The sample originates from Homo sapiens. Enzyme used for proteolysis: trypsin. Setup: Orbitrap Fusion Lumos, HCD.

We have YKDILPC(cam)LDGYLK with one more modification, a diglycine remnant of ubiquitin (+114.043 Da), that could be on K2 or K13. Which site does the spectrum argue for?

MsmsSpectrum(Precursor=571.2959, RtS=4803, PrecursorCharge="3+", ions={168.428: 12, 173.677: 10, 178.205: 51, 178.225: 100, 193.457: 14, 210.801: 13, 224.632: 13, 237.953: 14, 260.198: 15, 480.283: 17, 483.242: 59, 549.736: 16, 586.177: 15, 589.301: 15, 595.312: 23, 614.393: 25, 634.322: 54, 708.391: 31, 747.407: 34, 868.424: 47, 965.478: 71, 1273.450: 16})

The peptide is YK(gg)DILPC(cam)LDGYLK; the site is K2. The evidence from y8++ at 483.242, b4 at 634.322 and y8 at 965.478 fits K2 and not K13.

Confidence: very high
Interpreted peaks: 260.20 y2 | 480.28 y4 | 595.31 y5 | 708.39 y6 | 868.42 y7 | 965.48 y8 | 483.24 y8++ | 634.32 b4 | 747.41 b5